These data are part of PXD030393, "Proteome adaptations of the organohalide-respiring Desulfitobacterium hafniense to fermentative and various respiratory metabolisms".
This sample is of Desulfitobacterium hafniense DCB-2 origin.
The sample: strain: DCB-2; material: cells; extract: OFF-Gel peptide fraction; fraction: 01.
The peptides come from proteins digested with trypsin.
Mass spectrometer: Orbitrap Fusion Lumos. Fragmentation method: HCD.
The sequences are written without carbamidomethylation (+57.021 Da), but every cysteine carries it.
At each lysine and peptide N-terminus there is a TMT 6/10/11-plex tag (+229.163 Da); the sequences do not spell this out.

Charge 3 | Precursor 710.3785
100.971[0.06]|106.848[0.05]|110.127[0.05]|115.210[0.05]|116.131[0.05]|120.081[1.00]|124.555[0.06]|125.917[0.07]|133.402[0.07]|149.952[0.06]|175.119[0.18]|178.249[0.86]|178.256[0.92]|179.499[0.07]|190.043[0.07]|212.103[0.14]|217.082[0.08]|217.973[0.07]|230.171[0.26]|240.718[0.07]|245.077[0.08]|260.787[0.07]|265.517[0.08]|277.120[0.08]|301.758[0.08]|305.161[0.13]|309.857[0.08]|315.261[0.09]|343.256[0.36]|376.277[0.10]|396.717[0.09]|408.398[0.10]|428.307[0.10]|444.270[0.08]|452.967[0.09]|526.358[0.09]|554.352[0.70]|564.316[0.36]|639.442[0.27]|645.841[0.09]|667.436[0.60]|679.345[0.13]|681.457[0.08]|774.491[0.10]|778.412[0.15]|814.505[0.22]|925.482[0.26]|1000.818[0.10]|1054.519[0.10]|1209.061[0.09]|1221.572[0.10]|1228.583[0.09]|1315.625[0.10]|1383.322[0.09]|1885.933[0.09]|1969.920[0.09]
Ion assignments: 175.119 is y1, 564.316 is y4, 679.345 is y5, 778.412 is y6, 925.482 is y7, 1054.519 is y8, 1228.583 is y10, 1315.625 is y11, 343.256 is b1, 554.352 is b3, 667.436 is b4, 814.505 is b5, 305.161 is y2-17, 315.261 is a1, 526.358 is a3, 639.442 is a4, 212.103 is PN internal, 217.082 is SE internal, 245.077 is DE internal, 277.120 is EF internal, 120.081 is immonium F, 230.171 is cleaved tag
Suggested sequence: LPNLFSSSEFVDEIFR
Probability correct: 99%
Competing matches: none close
Calculated monoisotopic mass: 2128.1044 Da
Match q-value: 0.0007
From protein: Uncharacterized protein (Dhaf_4181, B8FTU7)
Residues: 285-300
Measured neutral mass: 2128.114 Da